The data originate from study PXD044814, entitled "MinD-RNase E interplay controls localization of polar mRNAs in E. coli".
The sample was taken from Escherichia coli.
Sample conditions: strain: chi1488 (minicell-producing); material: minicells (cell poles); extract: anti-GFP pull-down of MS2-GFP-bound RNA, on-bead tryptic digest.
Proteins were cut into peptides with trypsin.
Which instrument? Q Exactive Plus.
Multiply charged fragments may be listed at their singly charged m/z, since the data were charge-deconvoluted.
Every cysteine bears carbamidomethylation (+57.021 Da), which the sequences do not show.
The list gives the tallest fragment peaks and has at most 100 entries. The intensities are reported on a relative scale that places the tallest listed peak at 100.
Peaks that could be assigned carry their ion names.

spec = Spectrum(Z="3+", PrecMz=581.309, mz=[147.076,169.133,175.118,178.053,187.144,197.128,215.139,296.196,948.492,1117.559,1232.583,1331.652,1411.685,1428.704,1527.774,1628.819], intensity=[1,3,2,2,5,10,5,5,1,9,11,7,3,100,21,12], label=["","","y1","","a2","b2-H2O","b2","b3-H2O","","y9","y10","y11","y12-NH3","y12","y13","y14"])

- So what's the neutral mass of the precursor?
  The m/z less the proton mass (1.00728), all multiplied by 3, is 1740.905 Da.

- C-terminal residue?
  Arginine [R].

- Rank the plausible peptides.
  {"ITVPVDATEEQVRER": "secure, 99%"}

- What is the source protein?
  Leucine--tRNA ligase (leuS, Q8XBN8), residues 814 to 828.

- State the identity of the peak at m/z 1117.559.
  m/z 1117.559 is due to y9, that is, the last 9 residues (ATEEQVRER), charge 1+.